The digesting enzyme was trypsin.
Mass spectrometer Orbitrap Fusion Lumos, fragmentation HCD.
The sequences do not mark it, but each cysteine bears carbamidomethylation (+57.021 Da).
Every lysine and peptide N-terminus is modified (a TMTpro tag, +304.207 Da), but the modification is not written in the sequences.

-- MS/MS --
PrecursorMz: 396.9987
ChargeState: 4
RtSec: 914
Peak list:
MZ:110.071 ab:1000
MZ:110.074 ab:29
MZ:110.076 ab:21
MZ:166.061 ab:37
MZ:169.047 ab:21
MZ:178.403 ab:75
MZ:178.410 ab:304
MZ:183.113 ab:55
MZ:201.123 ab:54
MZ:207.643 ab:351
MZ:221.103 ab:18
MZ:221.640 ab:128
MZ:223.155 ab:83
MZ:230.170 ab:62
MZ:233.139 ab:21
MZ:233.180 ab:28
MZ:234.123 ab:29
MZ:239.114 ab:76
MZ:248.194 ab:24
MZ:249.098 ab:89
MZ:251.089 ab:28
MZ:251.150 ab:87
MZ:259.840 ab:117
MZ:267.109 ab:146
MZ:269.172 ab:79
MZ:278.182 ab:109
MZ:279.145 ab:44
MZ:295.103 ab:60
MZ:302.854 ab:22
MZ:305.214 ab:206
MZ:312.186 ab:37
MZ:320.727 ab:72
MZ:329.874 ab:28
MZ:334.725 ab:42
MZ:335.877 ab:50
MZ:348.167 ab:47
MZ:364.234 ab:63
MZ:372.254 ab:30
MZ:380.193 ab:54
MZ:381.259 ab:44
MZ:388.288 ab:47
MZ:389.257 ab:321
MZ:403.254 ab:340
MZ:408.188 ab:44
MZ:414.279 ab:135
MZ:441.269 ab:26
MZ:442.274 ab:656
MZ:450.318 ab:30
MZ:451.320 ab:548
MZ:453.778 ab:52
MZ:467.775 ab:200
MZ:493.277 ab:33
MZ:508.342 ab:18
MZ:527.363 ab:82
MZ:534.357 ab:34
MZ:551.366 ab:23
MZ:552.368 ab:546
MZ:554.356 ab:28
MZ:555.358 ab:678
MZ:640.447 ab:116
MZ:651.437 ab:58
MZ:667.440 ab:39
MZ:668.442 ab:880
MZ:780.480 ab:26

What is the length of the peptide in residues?
Residue count: 8.

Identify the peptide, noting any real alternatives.
  HLIHEVTK [0.99]

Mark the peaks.
immonium H = 110.071; internal-VT-H2O = 183.113; internal-VT = 201.123; b1++ = 221.640; internal-IH-CO = 223.155; internal-HE-CO = 239.114; internal-HE-H2O = 249.098; internal-IH = 251.150; internal-HE = 267.109; b4+++ = 269.172; b2++ = 278.182; tag ion = 305.214; b5+++ = 312.186; b3++ = 334.725; internal-LIH = 364.234; internal-IHE = 380.193; b4++ = 403.254; a1+ = 414.279; b1+ = 442.274; y1+ = 451.320; b5++ = 467.775; internal-LIHE = 493.277; a2+ = 527.363; y2-H2O+ = 534.357; y2+ = 552.368; b2+ = 555.358; a3+ = 640.447; y3+ = 651.437; b3+ = 668.442; y4+ = 780.480